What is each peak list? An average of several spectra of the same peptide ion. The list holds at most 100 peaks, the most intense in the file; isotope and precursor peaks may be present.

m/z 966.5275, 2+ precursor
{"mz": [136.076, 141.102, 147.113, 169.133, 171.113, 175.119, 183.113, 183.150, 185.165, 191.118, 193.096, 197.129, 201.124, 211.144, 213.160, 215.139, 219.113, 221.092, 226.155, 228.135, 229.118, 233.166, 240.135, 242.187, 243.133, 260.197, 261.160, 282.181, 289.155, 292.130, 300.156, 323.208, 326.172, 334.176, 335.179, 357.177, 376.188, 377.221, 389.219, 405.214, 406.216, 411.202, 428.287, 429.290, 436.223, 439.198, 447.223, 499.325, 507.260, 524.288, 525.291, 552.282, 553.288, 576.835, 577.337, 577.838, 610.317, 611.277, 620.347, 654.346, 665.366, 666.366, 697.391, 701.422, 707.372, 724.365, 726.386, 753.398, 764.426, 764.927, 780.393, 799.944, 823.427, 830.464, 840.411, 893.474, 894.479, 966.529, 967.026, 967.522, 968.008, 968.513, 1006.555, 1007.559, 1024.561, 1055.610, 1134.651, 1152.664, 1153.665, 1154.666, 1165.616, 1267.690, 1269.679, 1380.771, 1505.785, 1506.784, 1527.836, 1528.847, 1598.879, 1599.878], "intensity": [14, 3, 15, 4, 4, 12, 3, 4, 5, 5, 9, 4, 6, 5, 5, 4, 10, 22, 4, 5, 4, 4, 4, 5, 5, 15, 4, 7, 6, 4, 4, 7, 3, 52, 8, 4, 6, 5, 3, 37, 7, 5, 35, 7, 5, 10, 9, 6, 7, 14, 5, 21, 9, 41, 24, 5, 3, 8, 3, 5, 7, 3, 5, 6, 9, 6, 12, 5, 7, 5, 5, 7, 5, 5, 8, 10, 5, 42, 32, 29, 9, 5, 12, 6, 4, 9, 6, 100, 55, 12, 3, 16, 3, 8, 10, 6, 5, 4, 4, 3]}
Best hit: GYIAFLDPPKETTAPALK (prob. 99%)
PTMs: none | Theoretical neutral mass: 1931.0404 Da | Intensity explained: 78% | Bonds covered: 13 of 17 | Protein match: Magnesium-transporting ATPase, P-type 1 (mgtA, P0ABB8) | Location: 539-556 | Protein's organism: Escherichia coli | Order not fixed by the main ion series: G1-Y2, P9-K10, P15-A16
Identified fragments:
mz,ion
136.076,immonium Y
147.113,y1
191.118,internal-AF-CO
193.096,a2
201.124,internal-LD-CO
219.113,internal-AF
221.092,b2
226.155,internal-PK
229.118,internal-LD
233.166,internal-FL-CO
240.135,internal-APA
242.187,y2-H2O
260.197,y2
261.160,internal-FL
282.181,internal-PAL
323.208,internal-PPK
326.172,internal-LDP
334.176,b3
335.179,b3 13C
376.188,internal-FLD
377.221,a4
405.214,b4
406.216,b4 13C
428.287,y4
429.290,y4 13C
447.223,internal-AFLD
499.325,y5
524.288,a5
525.291,a5 13C
552.282,b5
553.288,b5 13C
576.835,y11 2+
577.337,y11 2+ 13C
577.838,y11 2+ 13C2
654.346,internal-PPKETT
665.366,b6
666.366,b6 13C
701.422,y7
764.426,y14 2+
764.927,y14 2+ 13C
780.393,b7
799.944,y15 2+
830.464,y8
893.474,b17 2+
966.529,precursor 2+
967.026,precursor 2+ 13C
967.522,precursor 2+ 13C2
968.008,precursor 2+ 13C3
1055.610,y10
1134.651,y11-H2O
1152.664,y11
1153.665,y11 13C
1154.666,y11 13C2
1267.690,y12
1380.771,y13
1527.836,y14
1528.847,y14 13C
1598.879,y15
1599.878,y15 13C

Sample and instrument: The sample derives from Escherichia coli. How were the ions fragmented? By HCD.